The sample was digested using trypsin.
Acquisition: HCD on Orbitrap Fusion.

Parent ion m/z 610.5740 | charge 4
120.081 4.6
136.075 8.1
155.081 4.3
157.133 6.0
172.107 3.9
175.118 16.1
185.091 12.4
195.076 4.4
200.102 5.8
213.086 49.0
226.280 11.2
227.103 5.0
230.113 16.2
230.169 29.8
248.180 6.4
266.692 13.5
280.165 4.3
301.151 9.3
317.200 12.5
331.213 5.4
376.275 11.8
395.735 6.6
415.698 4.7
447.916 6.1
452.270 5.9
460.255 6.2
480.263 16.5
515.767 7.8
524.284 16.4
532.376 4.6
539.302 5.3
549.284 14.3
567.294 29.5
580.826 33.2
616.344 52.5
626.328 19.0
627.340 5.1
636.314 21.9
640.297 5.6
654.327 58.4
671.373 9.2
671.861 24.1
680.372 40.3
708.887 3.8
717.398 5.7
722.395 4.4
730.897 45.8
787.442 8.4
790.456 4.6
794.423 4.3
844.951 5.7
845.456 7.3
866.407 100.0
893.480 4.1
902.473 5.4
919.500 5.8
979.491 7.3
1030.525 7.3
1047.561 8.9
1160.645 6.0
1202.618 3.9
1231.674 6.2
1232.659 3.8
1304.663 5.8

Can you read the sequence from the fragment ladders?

The neutral mass of the precursor (m/z 610.5740, 4+) is 2438.267 Da.

Here is the y series, read from the C-terminus and starting from water plus a proton (19.018):
y1 175.118: +156.100 = R
y2 532.376: +357.258 = K(+229.16)
y4 790.456: +258.080 = possibly E + E
y5 919.500: +129.044 = E
y6 1047.561: +128.061 = Q
y7 1160.645: +113.084 = L/I
y8 1231.674: +71.029 = A
Going from the last y ion to the whole peptide (MH+): 1207.60 = a stretch that the mass alone does not identify

Starting from a proton (1.007), the b series reads from the N-terminus:
b1 317.200: +316.193 = S with the terminal +229.16
b2 480.263: +163.063 = Y
b3 567.294: +87.031 = S
b4 654.327: +87.033 = S
b6 866.407: +212.080 = a mass that would fit D + P
b7 979.491: +113.084 = L/I

Joining the ladders at b 979.491 and y 1231.674: 229.12 = a mass that would fit Q + T

Result: [TMT6plex]-SYSS<212.080>L<229.12>ALQE<258.080>K[TMT6plex]R, incomplete where a mass is shown. Any L could be I.

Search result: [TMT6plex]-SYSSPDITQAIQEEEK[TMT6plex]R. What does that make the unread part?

212.080 = PD (calculated 212.080)
229.12 = TQ (calculated 229.106)
258.080 = EE (calculated 258.085)
Whole peptide: calculated 2438.269 Da, measured 2438.267.

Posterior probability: 99%
Peak labels: Y immonium = 136.075, int. QA-CO = 172.107, y1 = 175.118, int. SP = 185.091, int. QA = 200.102, int. PD = 213.086, int. TQ = 230.113, tag ion = 230.169, y2²⁺ = 266.692, int. TQA = 301.151, b1 = 317.200, y3²⁺ = 331.213, y4²⁺ = 395.735, a2 = 452.270, y5²⁺ = 460.255, b2 = 480.263, y6-NH3²⁺ = 515.767, y6²⁺ = 524.284, y2 = 532.376, a3 = 539.302, b3-H2O = 549.284, b3 = 567.294, y7²⁺ = 580.826, y8²⁺ = 616.344, a4 = 626.328, b4-H2O = 636.314, b4 = 654.327, y9-H2O²⁺ = 671.373, y9-NH3²⁺ = 671.861, y9²⁺ = 680.372, y10²⁺ = 730.897, y11²⁺ = 787.442, y4 = 790.456, y12²⁺ = 844.951, y12²⁺ 13C = 845.456, b6 = 866.407, y13²⁺ = 893.480, y5-NH3 = 902.473, y5 = 919.500, b7 = 979.491, y6-NH3 = 1030.525, y6 = 1047.561, y7 = 1160.645, y8 = 1231.674